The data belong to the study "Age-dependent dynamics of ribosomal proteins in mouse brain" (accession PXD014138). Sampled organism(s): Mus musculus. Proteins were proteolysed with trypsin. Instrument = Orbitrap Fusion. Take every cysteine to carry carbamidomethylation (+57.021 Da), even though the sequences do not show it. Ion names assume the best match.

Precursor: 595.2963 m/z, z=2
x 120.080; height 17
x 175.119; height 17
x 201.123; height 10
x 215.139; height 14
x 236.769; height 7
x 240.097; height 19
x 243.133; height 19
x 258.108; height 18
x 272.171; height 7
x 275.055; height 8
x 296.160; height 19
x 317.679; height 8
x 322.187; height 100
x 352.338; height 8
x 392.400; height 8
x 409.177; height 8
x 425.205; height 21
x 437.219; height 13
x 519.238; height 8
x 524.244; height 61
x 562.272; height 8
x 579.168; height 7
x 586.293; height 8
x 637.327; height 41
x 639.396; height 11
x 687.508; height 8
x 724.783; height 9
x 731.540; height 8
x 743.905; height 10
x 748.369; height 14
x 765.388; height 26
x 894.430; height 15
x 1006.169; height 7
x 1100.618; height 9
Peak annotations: 322.187 [y_2+] | 524.244 [y_4+] | 637.327 [y_5+] | 765.388 [y_6+] | 425.205 [b_4+] | 240.097 [internal-EQ-H2O] | 243.133 [internal-LE] | 296.160 [b_3+] | 258.108 [internal-EQ] | 175.119 [y_1+] | 120.080 [F immonium] | 894.430 [y_7+] | 215.139 [internal-LE-CO] | 201.123 [internal-IS] | 586.293 [precursor-H2O++]
Rank 1: (pyro)-QALEQISDFR (0.99)
PTMs: cyclisation to pyroglutamate on the N-terminus
Intensity explained: 71%
Bond coverage: 6 of 9
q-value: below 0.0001
Observed mass: 1188.578 Da
Order taken from the database: Q1-L3, S7-D8